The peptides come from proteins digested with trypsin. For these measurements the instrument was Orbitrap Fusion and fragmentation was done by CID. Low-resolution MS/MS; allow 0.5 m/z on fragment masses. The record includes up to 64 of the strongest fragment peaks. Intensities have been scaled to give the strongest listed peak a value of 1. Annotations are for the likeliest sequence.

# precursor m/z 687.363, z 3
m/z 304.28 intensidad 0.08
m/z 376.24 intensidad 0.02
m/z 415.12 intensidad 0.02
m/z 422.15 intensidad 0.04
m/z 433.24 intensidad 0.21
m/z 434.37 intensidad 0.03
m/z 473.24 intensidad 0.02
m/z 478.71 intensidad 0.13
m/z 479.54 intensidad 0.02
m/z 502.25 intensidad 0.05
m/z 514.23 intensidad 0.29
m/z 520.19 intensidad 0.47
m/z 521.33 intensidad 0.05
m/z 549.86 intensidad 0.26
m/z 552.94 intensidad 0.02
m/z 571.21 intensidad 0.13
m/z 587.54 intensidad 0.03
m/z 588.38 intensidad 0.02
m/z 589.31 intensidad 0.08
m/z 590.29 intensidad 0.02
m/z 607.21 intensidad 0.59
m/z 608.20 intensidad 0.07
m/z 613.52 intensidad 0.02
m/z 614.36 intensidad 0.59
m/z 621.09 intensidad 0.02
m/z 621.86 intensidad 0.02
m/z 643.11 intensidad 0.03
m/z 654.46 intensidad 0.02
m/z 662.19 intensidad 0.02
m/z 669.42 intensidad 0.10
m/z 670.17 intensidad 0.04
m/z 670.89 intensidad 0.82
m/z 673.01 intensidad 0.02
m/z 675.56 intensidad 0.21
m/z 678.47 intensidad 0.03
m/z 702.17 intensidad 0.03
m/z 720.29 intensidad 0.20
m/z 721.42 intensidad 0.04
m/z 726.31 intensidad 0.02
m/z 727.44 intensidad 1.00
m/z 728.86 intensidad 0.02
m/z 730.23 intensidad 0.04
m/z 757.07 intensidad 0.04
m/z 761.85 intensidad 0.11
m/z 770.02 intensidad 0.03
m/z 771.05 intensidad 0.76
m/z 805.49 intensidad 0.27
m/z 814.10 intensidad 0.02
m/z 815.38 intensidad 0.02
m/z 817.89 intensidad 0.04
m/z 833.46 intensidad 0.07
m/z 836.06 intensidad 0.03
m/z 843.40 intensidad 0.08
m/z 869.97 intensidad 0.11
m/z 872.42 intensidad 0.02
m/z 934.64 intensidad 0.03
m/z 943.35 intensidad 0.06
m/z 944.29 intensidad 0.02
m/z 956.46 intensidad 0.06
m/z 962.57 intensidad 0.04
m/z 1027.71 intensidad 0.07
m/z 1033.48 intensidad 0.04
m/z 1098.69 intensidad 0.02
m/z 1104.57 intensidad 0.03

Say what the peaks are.
433.24 → y3
520.19 → y4
607.21 → y5
720.29 → y6
833.46 → y7
962.57 → y8
1033.48 → y9
1104.57 → y10
552.94 → y10 2+
473.24 → b3
730.23 → b6
843.40 → b7
956.46 → b8
478.71 → b8 2+
514.23 → b9 2+
549.86 → b10 2+
614.36 → b11 2+
670.89 → b12 2+
727.44 → b13 2+
771.05 → b14 2+
415.12 → y3-H2O
502.25 → y4-H2O
589.31 → y5-H2O
761.85 → b14-H2O 2+
805.49 → b15-H2O 2+
869.97 → b16-H2O 2+
304.28 → y5 2+ or y2
434.37 → y3 13C
521.33 → y4 13C
608.20 → y5 13C
721.42 → y6 13C

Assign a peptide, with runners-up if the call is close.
{"[TMT6plex]-DGAAEGLLAAELLSSEER": "very high"}

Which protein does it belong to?
Uncharacterized protein (PAPYR_9259, A0ABQ8UEF6), residues 269 to 286.

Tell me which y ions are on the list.
y3, y4, y5, y6, y7, y8, y9 and y10.

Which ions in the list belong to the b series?
b3, b6, b7, b8, b9, b10, b11, b12, b13 and b14.